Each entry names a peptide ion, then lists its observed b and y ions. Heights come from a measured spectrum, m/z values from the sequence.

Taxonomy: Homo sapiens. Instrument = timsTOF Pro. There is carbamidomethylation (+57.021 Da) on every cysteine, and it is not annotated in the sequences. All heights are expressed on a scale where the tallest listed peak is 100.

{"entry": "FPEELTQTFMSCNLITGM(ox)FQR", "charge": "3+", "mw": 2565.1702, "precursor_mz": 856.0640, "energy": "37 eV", "mz": [303.178, 374.171, 378.179, 434.721, 450.246, 503.214, 548.284, 597.281, 616.298, 628.300, 654.303, 717.345, 737.336, 755.350, 845.404, 868.435, 946.452, 981.519, 1093.520, 1095.562, 1224.561, 1342.624, 1698.750], "intensity": [57, 76, 98, 64, 25, 39, 100, 62, 85, 71, 53, 21, 57, 97, 9, 26, 57, 30, 43, 9, 38, 23, 20], "annotation": ["y2", "b3", "y6^2+", "y7^2+", "y3", "b4", "y9^2+", "y4", "b5", "y10^2+", "y5", "b6", "y12^2+", "y6", "b7", "y7", "b8", "y8", "b9", "y9", "b10", "y11", "b14"]}

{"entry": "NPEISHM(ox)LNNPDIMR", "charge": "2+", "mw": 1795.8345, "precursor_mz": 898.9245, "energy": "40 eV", "mz": [341.146, 419.243, 454.230, 541.262, 631.323, 678.321, 825.356, 859.409, 972.493, 1456.703], "intensity": [90, 100, 98, 68, 38, 42, 67, 83, 42, 22], "annotation": ["b3", "y3", "b4", "b5", "y5", "b6", "b7", "y7", "y8", "y12"]}

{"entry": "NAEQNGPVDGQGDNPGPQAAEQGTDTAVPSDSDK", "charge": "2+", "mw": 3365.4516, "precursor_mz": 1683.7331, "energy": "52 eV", "mz": [464.199, 551.231, 557.231, 614.253, 648.284, 711.306, 747.352, 818.389, 919.437, 925.401, 1110.481, 1167.503, 1320.591], "intensity": [10, 53, 59, 55, 100, 18, 45, 45, 31, 93, 30, 46, 8], "annotation": ["y4", "y5", "b5", "b6", "y6", "b7", "y7", "y8", "y9", "b9", "b11", "b12", "y13"]}

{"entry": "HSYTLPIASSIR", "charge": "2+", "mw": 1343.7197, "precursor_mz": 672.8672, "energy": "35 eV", "mz": [225.098, 375.235, 388.162, 489.209, 602.293, 646.388, 699.346, 743.441, 856.525, 957.573, 1057.531, 1120.636, 1207.668], "intensity": [45, 20, 53, 37, 64, 57, 19, 100, 41, 55, 20, 24, 28], "annotation": ["b2", "y3", "b3", "b4", "b5", "y6", "b6", "y7", "y8", "y9", "b10", "y10", "y11"]}

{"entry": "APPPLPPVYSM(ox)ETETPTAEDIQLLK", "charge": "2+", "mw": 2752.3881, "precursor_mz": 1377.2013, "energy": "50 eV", "mz": [476.287, 501.340, 729.451, 1127.631, 1228.678, 1295.634, 1396.682, 1525.724], "intensity": [90, 48, 100, 95, 38, 84, 80, 34], "annotation": ["b5", "y4", "y6", "y10", "y11", "b12", "b13", "b14"]}

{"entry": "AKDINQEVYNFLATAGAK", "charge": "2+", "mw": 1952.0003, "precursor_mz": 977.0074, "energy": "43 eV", "mz": [218.150, 275.171, 315.166, 346.208, 428.250, 447.256, 518.293, 542.293, 631.377, 670.352, 778.446, 799.394, 892.489, 898.463, 1055.552, 1061.526, 1154.620, 1175.569, 1283.663, 1411.722, 1525.765], "intensity": [49, 19, 57, 37, 100, 58, 87, 36, 39, 35, 21, 58, 21, 15, 37, 43, 54, 21, 35, 6, 21], "annotation": ["y2", "y3", "b3", "y4", "b4", "y5", "y6", "b5", "y7", "b6", "y8", "b7", "y9", "b8", "y10", "b9", "y11", "b10", "y12", "y13", "y14"]}

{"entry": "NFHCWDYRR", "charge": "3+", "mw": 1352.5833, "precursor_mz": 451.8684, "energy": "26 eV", "mz": [247.645, 305.159, 398.198, 399.178, 478.214, 494.283, 546.743, 559.208, 609.310, 620.277, 795.390, 860.314, 955.420], "intensity": [70, 35, 45, 20, 38, 27, 100, 22, 17, 26, 24, 41, 23], "annotation": ["y3^2+", "y4^2+", "y5^2+", "b3", "y6^2+", "y3", "y7^2+", "b4", "y4", "y8^2+", "y5", "b6", "y6"]}

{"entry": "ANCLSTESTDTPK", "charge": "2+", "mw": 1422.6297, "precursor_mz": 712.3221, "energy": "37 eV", "mz": [244.166, 345.213, 346.118, 459.202, 460.240, 546.234, 561.288, 648.320, 776.324, 777.362, 878.410, 965.442, 1078.526, 1180.479, 1238.557, 1352.600], "intensity": [46, 36, 85, 30, 35, 22, 32, 30, 14, 31, 57, 100, 15, 12, 17, 32], "annotation": ["y2", "y3", "b3", "b4", "y4", "b5", "y5", "y6", "b7", "y7", "y8", "y9", "y10", "b11", "y11", "y12"]}

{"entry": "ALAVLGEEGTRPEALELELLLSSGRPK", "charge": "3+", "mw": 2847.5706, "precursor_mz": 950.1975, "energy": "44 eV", "mz": [256.166, 355.234, 468.318, 544.320, 631.352, 744.436, 818.931, 857.520, 970.604, 1033.584, 1097.595, 1098.105, 1099.647, 1191.137, 1247.679, 1297.213, 1332.732], "intensity": [66, 100, 36, 25, 72, 65, 92, 67, 44, 71, 61, 57, 27, 87, 84, 47, 23], "annotation": ["b3", "b4", "b5", "y5", "y6", "y7", "b16^2+", "y8", "y9", "y19^2+", "b11", "y20^2+", "y10", "y22^2+", "y23^2+", "y24^2+", "y25^2+"]}